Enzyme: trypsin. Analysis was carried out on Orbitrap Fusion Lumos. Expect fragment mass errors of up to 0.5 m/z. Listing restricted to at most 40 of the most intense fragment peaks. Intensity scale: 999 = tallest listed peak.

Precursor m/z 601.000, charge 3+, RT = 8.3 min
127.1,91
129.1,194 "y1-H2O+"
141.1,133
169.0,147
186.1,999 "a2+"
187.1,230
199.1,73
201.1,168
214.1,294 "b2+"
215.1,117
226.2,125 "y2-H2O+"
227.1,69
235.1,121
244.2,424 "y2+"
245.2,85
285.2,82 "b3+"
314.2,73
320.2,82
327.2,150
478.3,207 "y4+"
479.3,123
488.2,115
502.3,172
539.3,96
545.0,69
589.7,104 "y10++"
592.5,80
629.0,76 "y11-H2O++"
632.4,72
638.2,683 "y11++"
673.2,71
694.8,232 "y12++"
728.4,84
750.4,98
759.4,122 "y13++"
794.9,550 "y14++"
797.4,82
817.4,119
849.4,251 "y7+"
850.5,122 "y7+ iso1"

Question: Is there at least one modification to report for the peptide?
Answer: Nope.

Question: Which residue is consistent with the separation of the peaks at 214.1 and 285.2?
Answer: Delta = 71.1; match: alanine (A) (residue mass 71.0).

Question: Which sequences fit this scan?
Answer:
1) NVAELPTKVEEIPHPK, probability 99%

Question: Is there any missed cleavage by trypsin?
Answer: 1 missed, following K8.

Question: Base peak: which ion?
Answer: The peak at m/z 186.1 comes from a2+, that is, the first 2 residues (NV), charge 1+, minus CO.

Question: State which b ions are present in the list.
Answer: b2 and b3.

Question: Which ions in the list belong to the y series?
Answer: y2, y4, y7, y10, y11, y12, y13 and y14.